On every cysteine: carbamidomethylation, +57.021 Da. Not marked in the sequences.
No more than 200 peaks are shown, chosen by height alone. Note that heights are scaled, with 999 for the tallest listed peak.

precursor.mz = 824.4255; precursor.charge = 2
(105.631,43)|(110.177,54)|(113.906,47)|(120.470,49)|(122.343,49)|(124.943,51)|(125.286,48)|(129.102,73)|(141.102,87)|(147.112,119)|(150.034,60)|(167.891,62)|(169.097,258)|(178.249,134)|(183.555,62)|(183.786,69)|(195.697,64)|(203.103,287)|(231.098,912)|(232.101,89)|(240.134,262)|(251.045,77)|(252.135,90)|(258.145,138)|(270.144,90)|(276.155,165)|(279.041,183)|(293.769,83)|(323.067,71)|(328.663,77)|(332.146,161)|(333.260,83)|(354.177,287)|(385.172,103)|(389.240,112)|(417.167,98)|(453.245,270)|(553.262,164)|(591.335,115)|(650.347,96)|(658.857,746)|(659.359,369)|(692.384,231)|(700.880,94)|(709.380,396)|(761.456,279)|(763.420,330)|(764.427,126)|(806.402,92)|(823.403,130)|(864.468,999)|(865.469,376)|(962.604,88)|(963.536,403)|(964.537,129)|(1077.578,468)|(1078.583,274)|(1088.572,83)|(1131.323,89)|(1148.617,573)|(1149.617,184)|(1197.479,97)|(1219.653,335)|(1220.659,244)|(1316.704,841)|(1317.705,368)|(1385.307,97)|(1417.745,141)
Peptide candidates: {"TETPAANVTATTTIEK": "99%"}
Monoisotopic mass: 1646.8363 Da
Share of listed intensity explained: 81%
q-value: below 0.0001
Observed mass: 1646.836 Da
Order not fixed by the main ion series: T1-E2
Assigned peaks: 147.112 y1; 276.155 y2; 389.240 y3; 591.335 y5; 692.384 y6; 763.420 y7; 864.468 y8; 963.536 y9; 1077.578 y10; 1148.617 y11; 1219.653 y12; 1316.704 y13; 658.857 y13²⁺; 1417.745 y14; 709.380 y14²⁺; 231.098 b2; 332.146 b3; 129.102 y1-H2O; 258.145 y2-H2O; 650.347 y13-NH3²⁺; 553.262 b6-H2O; 203.103 a2; 141.102 internal-PA-CO; 169.097 internal-PA; 240.134 internal-PAA; 252.135 internal-TPA-H2O; 270.144 internal-TPA; 354.177 internal-PAAN; 453.245 internal-PAANV; 232.101 b2 isotope; 659.359 y13²⁺ isotope; 764.427 y7 isotope; 865.469 y8 isotope; 964.537 y9 isotope; 1078.583 y10 isotope; 1149.617 y11 isotope; 1220.659 y12 isotope; 1317.705 y13 isotope

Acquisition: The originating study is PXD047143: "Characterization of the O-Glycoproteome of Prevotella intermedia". Biological source: Prevotella intermedia ATCC 25611 = DSM 20706. Cells lysed and fractionated; SDS-PAGE into 12 gel segments, in-gel trypsin digestion; Dionex UHPLC with Orbitrap Fusion Lumos, FAIMS, HCD/CID/ETD/EThcD. Sample conditions: strain: ATCC 25611. The digesting enzyme was trypsin. The data come from Orbitrap Fusion Lumos.